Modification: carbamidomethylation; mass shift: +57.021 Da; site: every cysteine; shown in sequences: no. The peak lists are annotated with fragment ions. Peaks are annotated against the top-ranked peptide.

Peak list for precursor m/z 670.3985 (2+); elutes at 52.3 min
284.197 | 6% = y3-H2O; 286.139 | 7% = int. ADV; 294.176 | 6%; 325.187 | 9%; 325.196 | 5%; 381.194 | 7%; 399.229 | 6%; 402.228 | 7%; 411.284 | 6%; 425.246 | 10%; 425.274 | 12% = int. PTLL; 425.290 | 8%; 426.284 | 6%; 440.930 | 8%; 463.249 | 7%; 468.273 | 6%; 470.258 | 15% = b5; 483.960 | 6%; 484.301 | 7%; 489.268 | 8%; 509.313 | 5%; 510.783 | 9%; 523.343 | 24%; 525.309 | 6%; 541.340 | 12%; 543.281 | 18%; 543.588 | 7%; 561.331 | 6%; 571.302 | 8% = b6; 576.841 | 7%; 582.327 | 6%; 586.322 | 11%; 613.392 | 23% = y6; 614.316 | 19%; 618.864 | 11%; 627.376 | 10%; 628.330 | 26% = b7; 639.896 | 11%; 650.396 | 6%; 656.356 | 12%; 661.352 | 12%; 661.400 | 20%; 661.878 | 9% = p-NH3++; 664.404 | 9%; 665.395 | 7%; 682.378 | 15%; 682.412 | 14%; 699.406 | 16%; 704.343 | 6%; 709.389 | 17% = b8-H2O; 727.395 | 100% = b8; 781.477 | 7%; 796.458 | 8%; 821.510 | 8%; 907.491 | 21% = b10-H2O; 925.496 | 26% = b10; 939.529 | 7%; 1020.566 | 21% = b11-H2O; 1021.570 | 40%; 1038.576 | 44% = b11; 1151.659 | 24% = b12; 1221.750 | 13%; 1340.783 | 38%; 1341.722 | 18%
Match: LAADVTGVPTLLVA (confident)
Bond coverage: 7 of 13 | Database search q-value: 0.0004 | Measured neutral mass: 1338.782 Da | Cleavage: one end was not made by the enzyme | Order taken from the database: L1-V5, P9-T10, V13-A14

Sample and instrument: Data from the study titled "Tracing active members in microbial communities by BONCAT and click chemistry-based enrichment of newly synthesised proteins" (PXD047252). Organisms in this study: Saccharomyces cerevisiae and Escherichia coli str. K-12 substr. W3110. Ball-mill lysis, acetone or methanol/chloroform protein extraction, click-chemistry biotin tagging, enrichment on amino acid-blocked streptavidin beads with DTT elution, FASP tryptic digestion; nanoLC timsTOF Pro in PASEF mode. Recorded for this sample: extract: newly synthesised protein eluate (amino acid-blocked streptavidin beads). The protease used was trypsin. Analysis was carried out on Bruker Daltonics timsTOF series.